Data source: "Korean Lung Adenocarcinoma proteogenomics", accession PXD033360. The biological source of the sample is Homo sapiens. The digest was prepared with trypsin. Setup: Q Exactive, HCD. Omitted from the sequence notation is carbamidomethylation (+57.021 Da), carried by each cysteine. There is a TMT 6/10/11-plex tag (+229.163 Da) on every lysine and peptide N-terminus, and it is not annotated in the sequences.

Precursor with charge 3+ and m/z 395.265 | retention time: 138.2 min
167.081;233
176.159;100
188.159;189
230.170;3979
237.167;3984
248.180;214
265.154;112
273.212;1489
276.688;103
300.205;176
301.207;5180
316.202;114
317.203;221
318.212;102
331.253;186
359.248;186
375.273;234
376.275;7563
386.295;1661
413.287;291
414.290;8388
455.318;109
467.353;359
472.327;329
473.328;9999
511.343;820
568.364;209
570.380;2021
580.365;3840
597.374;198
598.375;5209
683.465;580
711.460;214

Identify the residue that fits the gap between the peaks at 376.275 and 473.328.
gap=97.053; residue=proline (P); residue mass=97.053

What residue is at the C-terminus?
Lysine (K).

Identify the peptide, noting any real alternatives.
ALPSIPK
Posterior probability: 99%
Close rivals: none in contention

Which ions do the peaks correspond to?
whole tag = 230.170, y2++ = 237.167, a1 = 273.212, b1 = 301.207, y1-NH3 = 359.248, y1 = 376.275, a2 = 386.295, b2 = 414.290, y2-H2O = 455.318, y2 = 473.328, b3 = 511.343, a4 = 570.380, b4-H2O = 580.365, b4 = 598.375, a5 = 683.465, b5 = 711.460

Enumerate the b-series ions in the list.
b1, b2, b3, b4 and b5.

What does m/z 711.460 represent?
That peak, m/z 711.460, is b5: the first 5 residues (ALPSI), charge 1+.

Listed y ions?
y1 and y2.

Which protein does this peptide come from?
Focal adhesion kinase 1 (PTK2, Q05397), residues 369 to 375.